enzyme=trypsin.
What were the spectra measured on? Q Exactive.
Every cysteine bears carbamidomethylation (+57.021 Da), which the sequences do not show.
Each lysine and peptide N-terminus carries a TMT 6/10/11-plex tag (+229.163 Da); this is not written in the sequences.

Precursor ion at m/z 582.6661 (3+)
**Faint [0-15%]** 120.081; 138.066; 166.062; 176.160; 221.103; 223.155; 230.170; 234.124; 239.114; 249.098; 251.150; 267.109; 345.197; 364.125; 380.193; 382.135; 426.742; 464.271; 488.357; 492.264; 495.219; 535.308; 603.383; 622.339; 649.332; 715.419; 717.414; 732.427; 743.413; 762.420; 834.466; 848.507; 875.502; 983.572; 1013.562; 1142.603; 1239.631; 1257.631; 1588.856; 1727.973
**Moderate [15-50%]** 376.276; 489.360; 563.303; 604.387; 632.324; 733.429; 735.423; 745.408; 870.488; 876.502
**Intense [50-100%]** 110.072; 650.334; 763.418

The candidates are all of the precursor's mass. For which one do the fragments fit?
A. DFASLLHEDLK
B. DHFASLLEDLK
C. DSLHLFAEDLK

Answer: A
The b and y ions that match come to 15 for A, 8 for B and 8 for C.

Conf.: firm, 99%
Peak labels: immonium H = 110.072 | b4 = 650.334 | b5 = 763.418 | y4 = 733.429 | b6 = 876.502 | y5 = 870.488 | y2 = 489.360 | y3 = 604.387 | y1 = 376.276 | b4-H2O = 632.324 | b5-H2O = 745.408 | b3 = 563.303 | a5 = 735.423 | intact tag = 230.170 | int HE = 267.109 | b9 = 1257.631 | b1 = 345.197 | b2 = 492.264 | y4-H2O = 715.419 | int HED = 382.135 | a4 = 622.339 | int HE-CO = 239.114 | a6 = 848.507 | b7 = 1013.562 | int LH = 251.150 | b8 = 1142.603 | int HE-H2O = 249.098 | y6 = 983.572 | int HED-H2O = 364.125 | int LHED = 495.219 | a2 = 464.271 | a3 = 535.308 | int LH-CO = 223.155 | b9-H2O = 1239.631 | immonium F = 120.081 | int LHE = 380.193 | y5-H2O 2+ = 426.742